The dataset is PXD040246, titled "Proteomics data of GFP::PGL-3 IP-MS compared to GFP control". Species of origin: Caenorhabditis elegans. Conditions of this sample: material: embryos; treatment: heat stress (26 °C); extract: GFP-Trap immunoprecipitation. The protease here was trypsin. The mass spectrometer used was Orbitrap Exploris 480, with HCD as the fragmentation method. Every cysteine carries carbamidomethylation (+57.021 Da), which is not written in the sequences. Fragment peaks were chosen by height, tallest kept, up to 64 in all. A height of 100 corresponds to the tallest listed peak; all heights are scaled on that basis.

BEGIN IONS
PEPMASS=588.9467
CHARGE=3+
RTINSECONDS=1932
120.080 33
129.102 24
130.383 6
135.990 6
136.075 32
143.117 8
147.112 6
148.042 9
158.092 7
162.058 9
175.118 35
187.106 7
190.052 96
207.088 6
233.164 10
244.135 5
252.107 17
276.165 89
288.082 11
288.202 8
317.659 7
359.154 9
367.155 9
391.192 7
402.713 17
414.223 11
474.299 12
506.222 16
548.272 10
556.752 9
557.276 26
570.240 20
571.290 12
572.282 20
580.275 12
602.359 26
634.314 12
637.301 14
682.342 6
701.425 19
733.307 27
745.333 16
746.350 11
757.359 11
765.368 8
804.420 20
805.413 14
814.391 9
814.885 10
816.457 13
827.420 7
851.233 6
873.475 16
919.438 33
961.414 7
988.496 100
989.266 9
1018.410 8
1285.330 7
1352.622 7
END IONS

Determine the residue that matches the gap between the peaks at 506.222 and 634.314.
gap=128.092; residue=lysine (K); residue mass=128.095

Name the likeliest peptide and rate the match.
HNGFNYIDGLKDDTR
Confidence in the match: 0.99
Runners-up: n/a

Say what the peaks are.
120.080  immonium F
136.075  immonium Y
158.092  y1-17
175.118  y1
252.107  b2
276.165  y2
317.659  y5(2+)
359.154  internal KDD
367.155  b6(2+)
391.192  y3
402.713  y7(2+)
506.222  y4
570.240  b5
634.314  y5
733.307  b6
745.333  b13(2+)
757.359  y13(2+)
804.420  y7
814.391  y14(2+)
919.438  y8
961.414  b8

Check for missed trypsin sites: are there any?
Missed sites: 1, after K11.

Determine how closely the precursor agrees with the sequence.
The m/z calculates to 588.9482, so the error is -2.5 ppm.

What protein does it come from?
NADH dehydrogenase [ubiquinone] 1 alpha subcomplex subunit 10, mitochondrial (nuo-4, Q21233), residues 51 to 65.

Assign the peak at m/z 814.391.
m/z 814.391 = y14(2+); the last 14 residues (NGFNYIDGLKDDTR), charge 2+.